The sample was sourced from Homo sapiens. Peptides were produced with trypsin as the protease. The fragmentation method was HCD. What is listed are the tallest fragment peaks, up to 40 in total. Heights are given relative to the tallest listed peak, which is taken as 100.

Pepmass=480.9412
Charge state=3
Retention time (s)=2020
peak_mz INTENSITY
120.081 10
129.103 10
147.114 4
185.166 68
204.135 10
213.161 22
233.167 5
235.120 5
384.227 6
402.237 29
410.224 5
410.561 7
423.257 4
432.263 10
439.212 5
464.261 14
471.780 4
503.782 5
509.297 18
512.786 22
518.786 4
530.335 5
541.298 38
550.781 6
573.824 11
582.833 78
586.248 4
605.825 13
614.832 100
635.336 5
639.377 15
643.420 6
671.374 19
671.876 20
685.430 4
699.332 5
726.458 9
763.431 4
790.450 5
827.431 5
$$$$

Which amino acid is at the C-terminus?
K (lysine).

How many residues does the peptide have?
The peptide is 13 residues long.

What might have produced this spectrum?
* VLFGPHM[Oxidation]LKPTGK: confident, 99%

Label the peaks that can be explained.
147.114 is y_1; 204.135 is y_2; 402.237 is y_4; 530.335 is y_5; 643.420 is y_6; 790.450 is y_7; 464.261 is y_8²⁺; 512.786 is y_9²⁺; 541.298 is y_10²⁺; 614.832 is y_11²⁺; 410.224 is y_11³⁺; 671.374 is y_12²⁺; 213.161 is b_2; 129.103 is y_1-H2O; 384.227 is y_4-H2O; 726.458 is y_7-CH4SO; 432.263 is y_8-CH4SO²⁺; 503.782 is y_9-H2O²⁺; 509.297 is y_10-CH4SO²⁺; 582.833 is y_11-CH4SO²⁺; 605.825 is y_11-H2O²⁺; 639.377 is y_12-CH4SO²⁺; 185.166 is a_2; 235.120 is internal PH; 439.212 is internal FGPH; 120.081 is imm. F; 410.561 is y_11³⁺+i; 671.876 is y_12²⁺+i